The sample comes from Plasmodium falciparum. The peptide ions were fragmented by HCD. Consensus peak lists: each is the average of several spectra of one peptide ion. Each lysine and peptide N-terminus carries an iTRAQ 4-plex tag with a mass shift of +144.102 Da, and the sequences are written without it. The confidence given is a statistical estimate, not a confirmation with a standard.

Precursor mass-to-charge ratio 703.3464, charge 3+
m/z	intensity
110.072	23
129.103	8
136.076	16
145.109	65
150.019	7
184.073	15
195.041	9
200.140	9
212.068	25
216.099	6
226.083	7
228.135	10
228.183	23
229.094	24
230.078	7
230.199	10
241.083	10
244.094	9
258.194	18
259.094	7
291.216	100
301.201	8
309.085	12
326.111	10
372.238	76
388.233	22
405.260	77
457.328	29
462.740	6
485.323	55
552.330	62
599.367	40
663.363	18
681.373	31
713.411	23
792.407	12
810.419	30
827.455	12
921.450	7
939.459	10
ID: ININNNNNNEEEFNK
Probability correct: 99%
Chemical formula: C82[13C]6H138N26[15N]2O32 | Calculated monoisotopic mass: 2107.0174 Da | Bonds covered: 12 of 14
Fragment matches:
110.072	23	?
129.103	8	?
136.076	16	?
145.109	65	tag ion
150.019	7	?
184.073	15	?
195.041	9	?
200.140	9	internal NI-28
212.068	25	?
216.099	6	internal NE-28
226.083	7	internal NE-18
228.135	10	internal NI
228.183	23	?
229.094	24	internal NN
230.078	7	?
230.199	10	a1
241.083	10	internal EE-18
244.094	9	internal NE
258.194	18	b1
259.094	7	internal EE
291.216	100	y1
301.201	8	?
309.085	12	?
326.111	10	?
372.238	76	b2
388.233	22	y2-17
405.260	77	y2
457.328	29	a3
462.740	6	?
485.323	55	b3
552.330	62	y3
599.367	40	b4
663.363	18	y4-18
681.373	31	y4
713.411	23	b5
792.407	12	y5-18
810.419	30	y5
827.455	12	b6
921.450	7	y6-18
939.459	10	y6